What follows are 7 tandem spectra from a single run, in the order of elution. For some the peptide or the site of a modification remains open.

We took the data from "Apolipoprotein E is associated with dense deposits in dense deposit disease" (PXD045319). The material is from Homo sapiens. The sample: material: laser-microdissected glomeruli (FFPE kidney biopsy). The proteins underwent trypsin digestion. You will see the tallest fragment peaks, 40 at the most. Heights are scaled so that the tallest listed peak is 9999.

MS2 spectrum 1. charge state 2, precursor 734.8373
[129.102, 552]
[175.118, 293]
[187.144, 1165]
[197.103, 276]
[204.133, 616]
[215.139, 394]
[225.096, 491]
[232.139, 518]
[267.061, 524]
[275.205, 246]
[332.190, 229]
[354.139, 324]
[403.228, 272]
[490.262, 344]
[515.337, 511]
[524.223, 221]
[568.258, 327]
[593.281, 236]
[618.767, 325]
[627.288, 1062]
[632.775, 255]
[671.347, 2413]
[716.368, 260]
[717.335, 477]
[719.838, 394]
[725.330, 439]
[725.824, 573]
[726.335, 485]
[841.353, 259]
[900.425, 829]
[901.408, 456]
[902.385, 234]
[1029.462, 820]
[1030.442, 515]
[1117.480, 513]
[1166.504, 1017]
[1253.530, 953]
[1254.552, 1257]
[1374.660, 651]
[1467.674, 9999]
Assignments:
y1-H2O	129.102
a2	187.144
y2	204.133
b2	215.139
y3	332.190
SHE internal	354.139
y4	403.228
y5	490.262
b10-H2O^2	524.223
b5	568.258
y12-NH3^2	618.767
y12^2	627.288
b12^2	632.775
p-H2O^2	725.330
p-NH3^2	725.824
b8	841.353
y9	900.425
y10	1029.462
y11	1166.504
y12	1253.530
p	1467.674
Leading candidate: TISHESGEHSAQGK isolated at M+1
How sure: possible, 50%

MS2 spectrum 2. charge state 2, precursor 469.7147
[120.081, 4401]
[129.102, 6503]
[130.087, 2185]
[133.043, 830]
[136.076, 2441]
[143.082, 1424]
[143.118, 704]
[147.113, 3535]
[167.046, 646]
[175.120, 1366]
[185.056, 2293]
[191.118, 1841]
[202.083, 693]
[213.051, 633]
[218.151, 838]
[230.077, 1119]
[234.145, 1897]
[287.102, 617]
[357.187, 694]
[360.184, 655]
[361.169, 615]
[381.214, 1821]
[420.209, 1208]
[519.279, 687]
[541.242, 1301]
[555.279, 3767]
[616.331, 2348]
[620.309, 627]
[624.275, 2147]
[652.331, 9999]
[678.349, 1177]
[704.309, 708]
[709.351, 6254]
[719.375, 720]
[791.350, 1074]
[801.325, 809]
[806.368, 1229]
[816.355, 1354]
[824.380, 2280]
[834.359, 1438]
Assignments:
imm. F	120.081
y1-H2O	129.102
y1-NH3	130.087
y1	147.113
a2	202.083
b2-NH3	213.051
b2	230.077
y2	234.145
b3	287.102
y3	381.214
y5	555.279
y6	652.331
y7	709.351
y8-H2O	806.368
y8	824.380
Leading candidate: NN(deam)GPSSFSK
How sure: probable, 95%
Matched intensity: 61%; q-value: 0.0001

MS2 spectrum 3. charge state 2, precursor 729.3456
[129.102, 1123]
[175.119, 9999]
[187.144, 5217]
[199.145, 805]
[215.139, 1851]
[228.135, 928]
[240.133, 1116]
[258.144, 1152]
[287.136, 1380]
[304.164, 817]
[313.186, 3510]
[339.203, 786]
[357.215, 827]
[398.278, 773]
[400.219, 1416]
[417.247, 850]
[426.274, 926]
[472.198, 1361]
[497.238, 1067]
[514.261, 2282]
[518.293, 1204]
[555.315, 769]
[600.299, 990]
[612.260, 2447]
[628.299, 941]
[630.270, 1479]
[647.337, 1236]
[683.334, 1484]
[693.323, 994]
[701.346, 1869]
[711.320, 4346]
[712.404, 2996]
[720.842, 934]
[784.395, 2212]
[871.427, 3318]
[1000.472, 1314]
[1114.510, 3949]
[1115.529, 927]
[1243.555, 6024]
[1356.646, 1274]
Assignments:
y1	175.119
a2	187.144
b2	215.139
y2-NH3	287.136
y2	304.164
y3-NH3	400.219
y3	417.247
y4	518.293
y5	647.337
y6	784.395
y7	871.427
y8	1000.472
y9	1114.510
y10	1243.555
y11	1356.646
Leading candidate: TLENQ(deam)SHETLER
How sure: confident, 98%
Matched intensity: 53%; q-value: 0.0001

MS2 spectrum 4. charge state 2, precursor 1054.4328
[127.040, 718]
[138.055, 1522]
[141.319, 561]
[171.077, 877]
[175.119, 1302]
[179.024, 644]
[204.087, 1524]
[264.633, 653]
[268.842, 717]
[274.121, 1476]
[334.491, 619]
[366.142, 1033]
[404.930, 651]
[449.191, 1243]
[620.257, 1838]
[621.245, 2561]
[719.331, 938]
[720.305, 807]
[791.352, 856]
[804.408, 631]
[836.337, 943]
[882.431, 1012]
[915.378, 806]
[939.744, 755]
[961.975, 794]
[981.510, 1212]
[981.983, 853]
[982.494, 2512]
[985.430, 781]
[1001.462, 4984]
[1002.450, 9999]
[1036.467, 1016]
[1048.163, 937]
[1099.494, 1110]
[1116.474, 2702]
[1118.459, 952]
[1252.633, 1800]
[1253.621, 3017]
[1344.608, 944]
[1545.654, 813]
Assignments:
y1	175.119
b2	274.121
y3	449.191
y5	621.245
y6	720.305
y7	791.352
y9-NH3	985.430
y9	1002.450
y12	1344.608
Leading candidate: LC(cam)QC(cam)SDNIDPNAVGN(deam)C(cam)NR
How sure: unlikely, 35%

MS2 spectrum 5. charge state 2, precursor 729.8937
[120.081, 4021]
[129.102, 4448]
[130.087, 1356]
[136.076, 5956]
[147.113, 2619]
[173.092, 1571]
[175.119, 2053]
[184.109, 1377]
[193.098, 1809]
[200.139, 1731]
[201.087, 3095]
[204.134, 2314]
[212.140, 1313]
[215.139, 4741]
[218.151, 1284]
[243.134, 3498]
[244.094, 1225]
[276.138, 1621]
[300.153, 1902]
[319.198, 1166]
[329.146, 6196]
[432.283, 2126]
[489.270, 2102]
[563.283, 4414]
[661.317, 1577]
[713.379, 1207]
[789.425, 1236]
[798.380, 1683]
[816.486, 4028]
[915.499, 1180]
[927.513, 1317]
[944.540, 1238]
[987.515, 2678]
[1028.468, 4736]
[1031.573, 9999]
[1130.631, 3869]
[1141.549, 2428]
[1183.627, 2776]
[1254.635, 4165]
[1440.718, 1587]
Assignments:
y1-H2O	129.102
y1-NH3	130.087
y1	147.113
a2	173.092
y2-H2O	200.139
b2	201.087
y2	218.151
y3	319.198
b3	329.146
y4	432.283
y8	816.486
y9-NH3	927.513
y9	944.540
y10	1031.573
y11	1130.631
Leading candidate: AQ(deam)QVSQGLDVLTAK
How sure: confident, 98%
Matched intensity: 42%; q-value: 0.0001

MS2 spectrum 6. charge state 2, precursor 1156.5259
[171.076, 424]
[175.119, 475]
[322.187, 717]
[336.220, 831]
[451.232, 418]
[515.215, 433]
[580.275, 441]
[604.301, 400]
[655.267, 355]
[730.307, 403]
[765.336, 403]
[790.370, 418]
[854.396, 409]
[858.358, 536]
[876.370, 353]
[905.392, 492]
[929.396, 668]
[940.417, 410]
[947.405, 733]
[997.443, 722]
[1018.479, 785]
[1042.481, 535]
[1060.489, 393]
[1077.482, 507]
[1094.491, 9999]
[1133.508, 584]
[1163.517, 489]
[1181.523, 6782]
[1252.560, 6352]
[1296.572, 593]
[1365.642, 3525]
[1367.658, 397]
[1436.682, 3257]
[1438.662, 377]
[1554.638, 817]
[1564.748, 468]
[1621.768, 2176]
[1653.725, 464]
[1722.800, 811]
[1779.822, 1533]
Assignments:
b2-H2O	171.076
y1	175.119
y2	322.187
y3	451.232
b6-H2O	515.215
y4	580.275
b9-H2O	730.307
b10-H2O	858.358
b10	876.370
b11-H2O	929.396
y7	940.417
b11	947.405
y8	997.443
b12-H2O	1042.481
b12	1060.489
y9	1094.491
y10-H2O	1163.517
y10	1181.523
y11	1252.560
y12	1365.642
y13	1436.682
y14	1564.748
y15	1621.768
y16	1722.800
y17	1779.822
Leading candidate: TSAGSEGTGQALASPGSC(cam)LEEFR
How sure: confident, 99%
Matched intensity: 85%; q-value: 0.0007

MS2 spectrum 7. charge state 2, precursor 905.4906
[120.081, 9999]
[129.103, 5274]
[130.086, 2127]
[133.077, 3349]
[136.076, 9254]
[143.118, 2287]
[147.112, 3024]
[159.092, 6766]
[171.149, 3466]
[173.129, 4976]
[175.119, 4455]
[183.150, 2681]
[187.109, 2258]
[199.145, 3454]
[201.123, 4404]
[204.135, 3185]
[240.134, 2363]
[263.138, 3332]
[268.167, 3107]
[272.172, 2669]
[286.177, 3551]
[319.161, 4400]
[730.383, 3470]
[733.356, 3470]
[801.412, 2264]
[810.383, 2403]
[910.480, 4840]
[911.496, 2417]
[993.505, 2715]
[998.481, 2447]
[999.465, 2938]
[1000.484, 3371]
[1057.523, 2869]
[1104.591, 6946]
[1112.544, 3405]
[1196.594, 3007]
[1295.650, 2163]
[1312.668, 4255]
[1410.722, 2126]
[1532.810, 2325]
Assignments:
y1-H2O	129.103
y1-NH3	130.086
y1	147.112
imm. W	159.092
a2	171.149
y2-NH3	187.109
b2	199.145
y2	204.135
b3-H2O	268.167
b3	286.177
y3	319.161
y6	733.356
y8	999.465
y9	1112.544
y11-NH3	1295.650
y11	1312.668
Leading candidate: VVSVLTVLHQ(deam)DWLN(deam)GK
How sure: probable, 95%
Matched intensity: 38%; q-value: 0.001